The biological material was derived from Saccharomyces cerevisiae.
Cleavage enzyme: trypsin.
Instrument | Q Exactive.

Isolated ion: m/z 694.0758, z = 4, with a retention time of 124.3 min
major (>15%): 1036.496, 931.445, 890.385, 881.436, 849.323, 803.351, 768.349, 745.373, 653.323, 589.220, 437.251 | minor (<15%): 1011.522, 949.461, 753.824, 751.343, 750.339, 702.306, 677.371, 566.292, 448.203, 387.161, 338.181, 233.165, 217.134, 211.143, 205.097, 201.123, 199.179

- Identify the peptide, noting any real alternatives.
  RDDSDLTKPFSDETGDIIDSEVYR
Confidence: 99%

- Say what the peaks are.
    338.181 y2
  387.161 b3
  437.251 y3
  566.292 y4
  589.220 b5
  653.323 y5
  702.306 b6
  750.339 y6-H2O
  768.349 y6
  803.351 b7
  881.436 y7
  890.385 b16++
  931.445 b8
  1036.496 y18++

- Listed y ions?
  y2, y3, y4, y5, y6, y7 and y18.